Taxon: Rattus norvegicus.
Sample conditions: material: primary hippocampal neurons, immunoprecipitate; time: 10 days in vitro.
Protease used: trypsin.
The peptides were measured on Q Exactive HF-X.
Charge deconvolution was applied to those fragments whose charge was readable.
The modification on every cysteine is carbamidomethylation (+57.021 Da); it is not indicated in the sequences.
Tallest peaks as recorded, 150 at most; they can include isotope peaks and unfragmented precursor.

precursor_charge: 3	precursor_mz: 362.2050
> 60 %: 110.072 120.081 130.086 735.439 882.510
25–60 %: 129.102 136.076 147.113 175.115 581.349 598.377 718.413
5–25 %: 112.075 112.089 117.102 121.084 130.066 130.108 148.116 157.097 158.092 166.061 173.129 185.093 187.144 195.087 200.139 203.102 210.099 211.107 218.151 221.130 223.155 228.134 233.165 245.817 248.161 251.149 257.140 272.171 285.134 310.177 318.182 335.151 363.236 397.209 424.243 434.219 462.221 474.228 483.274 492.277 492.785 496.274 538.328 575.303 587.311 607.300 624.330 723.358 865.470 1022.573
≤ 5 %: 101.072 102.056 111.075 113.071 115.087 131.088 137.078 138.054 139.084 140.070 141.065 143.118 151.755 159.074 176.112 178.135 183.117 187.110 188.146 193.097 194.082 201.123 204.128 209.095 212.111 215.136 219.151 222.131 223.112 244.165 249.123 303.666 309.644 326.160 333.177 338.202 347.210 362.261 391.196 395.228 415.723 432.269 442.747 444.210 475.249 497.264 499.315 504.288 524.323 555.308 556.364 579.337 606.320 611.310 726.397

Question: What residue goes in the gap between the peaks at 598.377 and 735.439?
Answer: The spacing of 137.062 matches histidine (H), whose residue mass is 137.059.

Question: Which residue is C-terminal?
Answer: Arginine [R].

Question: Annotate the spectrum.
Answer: 175.12 = y1 +R, 272.17 = y2 +P, 598.38 = y5 +GLR, 735.44 = y6 +H, 245.82 = y6+++, 882.51 = y7 +F, 492.28 = y8++ +T, 203.10 = b2 +TT, 158.09 = y1-NH3, 524.32 = y4-NH3, 581.35 = y5-NH3, 718.41 = y6-NH3, 865.47 = y7-NH3, 483.27 = y8-H2O++, 185.09 = b2-H2O, 110.07 = H immonium, 120.08 = F immonium, 111.08 = H immonium iso1, 121.08 = F immonium iso1

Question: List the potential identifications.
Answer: TTFHGLRPR [confident]